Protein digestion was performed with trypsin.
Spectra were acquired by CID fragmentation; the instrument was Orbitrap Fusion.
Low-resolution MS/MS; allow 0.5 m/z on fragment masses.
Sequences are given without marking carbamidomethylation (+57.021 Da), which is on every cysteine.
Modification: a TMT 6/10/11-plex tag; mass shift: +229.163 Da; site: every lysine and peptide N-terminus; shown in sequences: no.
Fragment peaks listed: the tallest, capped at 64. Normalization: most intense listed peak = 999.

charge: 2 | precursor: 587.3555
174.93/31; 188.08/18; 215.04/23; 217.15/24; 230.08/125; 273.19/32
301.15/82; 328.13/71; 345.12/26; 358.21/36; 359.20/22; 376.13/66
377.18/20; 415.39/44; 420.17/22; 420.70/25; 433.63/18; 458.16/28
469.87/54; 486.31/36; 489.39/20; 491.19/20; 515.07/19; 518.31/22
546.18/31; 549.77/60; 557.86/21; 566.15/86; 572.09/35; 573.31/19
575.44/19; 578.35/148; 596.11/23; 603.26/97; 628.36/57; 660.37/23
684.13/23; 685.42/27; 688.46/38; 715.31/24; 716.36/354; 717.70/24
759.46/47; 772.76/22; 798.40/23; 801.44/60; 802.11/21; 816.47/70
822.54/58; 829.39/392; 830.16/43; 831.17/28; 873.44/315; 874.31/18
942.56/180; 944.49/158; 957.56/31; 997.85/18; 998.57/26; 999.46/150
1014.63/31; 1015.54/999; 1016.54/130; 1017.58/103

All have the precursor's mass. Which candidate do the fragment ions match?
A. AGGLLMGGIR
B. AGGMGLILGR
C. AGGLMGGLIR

B fits best. Match counts for b and y ions: 11 for A, 16 for B and 11 for C.

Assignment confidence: near certain
Ion assignments: 174.93 y1; 345.12 y3; 458.16 y4; 628.36 y6; 759.46 y7; 816.47 y8; 873.44 y9; 301.15 b1; 358.21 b2; 546.18 b4; 603.26 b5; 716.36 b6; 829.39 b7; 942.56 b8; 999.46 b9; 215.04 y2-NH3; 328.13 y3-NH3; 798.40 y8-H2O; 273.19 a1; 518.31 a4; 801.44 a7; 578.35 precursor-H2O^2; 874.31 y9 isotope